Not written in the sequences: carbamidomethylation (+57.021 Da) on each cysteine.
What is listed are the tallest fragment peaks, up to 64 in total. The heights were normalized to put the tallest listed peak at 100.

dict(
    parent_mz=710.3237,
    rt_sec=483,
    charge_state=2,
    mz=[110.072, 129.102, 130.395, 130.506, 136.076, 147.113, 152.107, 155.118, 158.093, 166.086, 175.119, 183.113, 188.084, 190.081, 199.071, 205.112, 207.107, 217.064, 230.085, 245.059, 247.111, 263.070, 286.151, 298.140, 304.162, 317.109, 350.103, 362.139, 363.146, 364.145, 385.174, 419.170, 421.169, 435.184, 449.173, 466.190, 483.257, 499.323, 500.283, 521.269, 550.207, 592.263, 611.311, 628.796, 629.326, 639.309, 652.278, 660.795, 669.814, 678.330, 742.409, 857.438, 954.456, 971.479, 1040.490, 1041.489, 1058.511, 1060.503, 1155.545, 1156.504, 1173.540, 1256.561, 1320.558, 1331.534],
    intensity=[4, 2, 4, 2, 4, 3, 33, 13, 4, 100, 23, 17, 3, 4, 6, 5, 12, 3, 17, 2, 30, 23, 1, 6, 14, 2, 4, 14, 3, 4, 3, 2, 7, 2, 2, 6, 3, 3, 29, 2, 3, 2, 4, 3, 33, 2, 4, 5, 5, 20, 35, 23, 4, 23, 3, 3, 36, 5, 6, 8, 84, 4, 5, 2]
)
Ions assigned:
  158.093 y1-NH3+
  175.119 y1+
  183.113 b2-CH4SO+
  247.111 b2+
  263.070 int. M[+15.9949]D
  286.151 y2-H2O+
  298.140 b3-CH4SO+
  304.162 y2+
  317.109 int. DSN
  350.103 int. M[+15.9949]DS
  362.139 b3+
  385.174 b4-CH4SO+
  449.173 b4+
  483.257 y3-NH3+
  500.283 y3+
  611.311 y4-H2O+
  628.796 y10-CH4SO++
  629.326 y4+
  652.278 y10-NH3++
  660.795 y10++
  678.330 p-CH4SO++
  742.409 y5+
  857.438 y6+
  954.456 y7-NH3+
  971.479 y7+
  1041.489 y8-NH3+
  1058.511 y8+
  1156.504 y9-NH3+
  1173.540 y9+
Best match: VM[+15.9949]DSNDLEK[+68.0262]ER, probability 0.99
Elemental formula: C57H94N16O24S
Calculated monoisotopic mass: 1418.6348 Da
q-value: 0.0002
Protein: Large ribosomal subunit assembly factor BipA (bipA, P0A3B3)
Location: 42-52
Species: Escherichia coli
Observed mass: 1418.633 Da
Order taken from the database: none

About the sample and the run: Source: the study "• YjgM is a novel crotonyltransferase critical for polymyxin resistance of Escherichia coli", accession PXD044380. Taxonomy: Escherichia coli. The protein sample was treated with trypsin for digestion. Acquisition: HCD on Q Exactive.